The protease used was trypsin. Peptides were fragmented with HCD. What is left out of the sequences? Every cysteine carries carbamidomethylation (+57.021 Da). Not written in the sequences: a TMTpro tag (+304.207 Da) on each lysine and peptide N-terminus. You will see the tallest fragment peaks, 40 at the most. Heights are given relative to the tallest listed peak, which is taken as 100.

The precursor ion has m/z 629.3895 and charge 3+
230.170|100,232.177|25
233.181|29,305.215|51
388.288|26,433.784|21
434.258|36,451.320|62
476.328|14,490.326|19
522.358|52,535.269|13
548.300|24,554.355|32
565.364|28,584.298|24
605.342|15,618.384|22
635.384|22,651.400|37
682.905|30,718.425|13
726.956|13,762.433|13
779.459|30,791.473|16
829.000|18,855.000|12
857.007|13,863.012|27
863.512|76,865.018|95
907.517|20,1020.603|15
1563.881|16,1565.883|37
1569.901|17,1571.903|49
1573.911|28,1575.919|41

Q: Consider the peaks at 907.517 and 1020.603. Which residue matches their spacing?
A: They sit 113.086 apart, and that matches leucine or isoleucine (L/I) (residue mass 113.084).

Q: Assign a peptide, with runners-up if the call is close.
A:
* EKLQQEAK	99%

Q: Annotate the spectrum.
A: whole tag (305.215) | b2^2 (433.784) | b1 (434.258) | y1 (451.320) | b3^2 (490.326) | y2 (522.358) | b4^2 (554.355) | b5^2 (618.384) | y3 (651.400) | b6^2 (682.905) | b7^2 (718.425) | y7^2 (726.956) | y4-NH3 (762.433) | y4 (779.459) | y5 (907.517) | y6 (1020.603)

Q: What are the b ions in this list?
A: b1, b2, b3, b4, b5, b6 and b7.